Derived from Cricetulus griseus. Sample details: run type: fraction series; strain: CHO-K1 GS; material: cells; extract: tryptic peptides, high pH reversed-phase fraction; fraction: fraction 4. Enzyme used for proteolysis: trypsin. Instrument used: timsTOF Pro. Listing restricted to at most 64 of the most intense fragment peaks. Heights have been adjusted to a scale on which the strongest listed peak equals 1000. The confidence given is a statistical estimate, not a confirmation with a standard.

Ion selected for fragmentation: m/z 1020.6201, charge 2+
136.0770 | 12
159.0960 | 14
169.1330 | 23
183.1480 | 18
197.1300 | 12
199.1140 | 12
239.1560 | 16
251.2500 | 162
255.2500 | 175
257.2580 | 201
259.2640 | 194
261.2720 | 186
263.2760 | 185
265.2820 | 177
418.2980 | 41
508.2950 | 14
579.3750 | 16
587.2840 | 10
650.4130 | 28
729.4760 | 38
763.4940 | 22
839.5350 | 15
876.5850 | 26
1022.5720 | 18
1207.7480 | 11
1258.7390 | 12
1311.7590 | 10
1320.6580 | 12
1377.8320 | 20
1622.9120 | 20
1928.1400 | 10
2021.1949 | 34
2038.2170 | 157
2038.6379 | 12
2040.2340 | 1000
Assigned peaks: y5 = 839.5350, y9 = 1311.7590, b1 = 418.2980, b4 = 729.4760, b9 = 1258.7390, precursor = 2040.2340
Top hit: [TMTpro]-LPLTPVFEGLAFK[TMTpro]
Chance of being right: 90%
Precursor mass error: -2.9 ppm
Explained intensity: 38%
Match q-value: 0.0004
Residues the ladder does not order: P2-T4, P5-E8, L10-K13